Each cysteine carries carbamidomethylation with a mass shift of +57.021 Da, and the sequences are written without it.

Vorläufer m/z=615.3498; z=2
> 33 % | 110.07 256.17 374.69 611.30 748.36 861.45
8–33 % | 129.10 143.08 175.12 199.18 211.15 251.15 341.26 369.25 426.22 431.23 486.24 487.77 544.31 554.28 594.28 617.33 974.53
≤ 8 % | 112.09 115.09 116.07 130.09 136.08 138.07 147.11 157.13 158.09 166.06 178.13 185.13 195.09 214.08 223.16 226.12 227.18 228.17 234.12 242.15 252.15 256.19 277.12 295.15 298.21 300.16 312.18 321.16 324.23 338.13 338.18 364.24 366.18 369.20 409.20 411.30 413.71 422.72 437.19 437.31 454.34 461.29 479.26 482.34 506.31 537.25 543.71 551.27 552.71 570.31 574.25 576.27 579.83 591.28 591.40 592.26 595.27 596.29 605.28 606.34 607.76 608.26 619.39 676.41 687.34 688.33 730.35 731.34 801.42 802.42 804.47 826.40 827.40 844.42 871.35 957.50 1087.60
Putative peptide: AALILHGQGGHR, 99%
Modifications: none | Calculated mass: 1228.6789 Da | Precursor error: +5.0 ppm | Intensity explained: 80% | Bond coverage: 11 of 11 | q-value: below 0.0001 | Taxon: Candida albicans
Fragment matches: 256.17 b3; 748.36 y7; 611.30 y6; 861.45 y8; 374.69 y7^2; 110.07 Imm-H; 175.12 y1; 369.25 b4; 143.08 b2; 974.53 y9; 431.23 y8^2; 341.26 a4; 199.18 internal LI-28; 487.77 y9^2; 251.15 internal LH; 426.22 y4; 594.28 y6-17; 554.28 y5; 544.31 y10^2; 115.09 a2; 731.34 y7-17; 227.18 internal LI; 298.21 internal ALI; 844.42 y8-17; 158.09 y1-17; 195.09 internal HG; 619.39 b6; 409.20 y4-17; 185.13 internal AL; 591.40 a6; 482.34 b5; 454.34 a5; 223.16 internal LH-28; 312.18 y2; 579.83 y11^2; 606.34 precursor-18^2; 369.20 y3; 112.09 Imm-R-17; 364.24 internal ILH; 537.25 y5-17; 295.15 y2-17; 411.30 internal ALIL; 957.50 y9-17; 228.17 a3; 676.41 b7; 157.13 internal AL-28; 479.26 y9-17^2; 804.47 b8

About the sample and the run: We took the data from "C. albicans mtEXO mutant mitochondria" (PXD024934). Sample from Candida albicans. The sample: material: isolated mitochondria; extract: FASP trypsin digest. Proteolysis: trypsin. Instrument = LTQ Orbitrap Elite; fragmentation = HCD.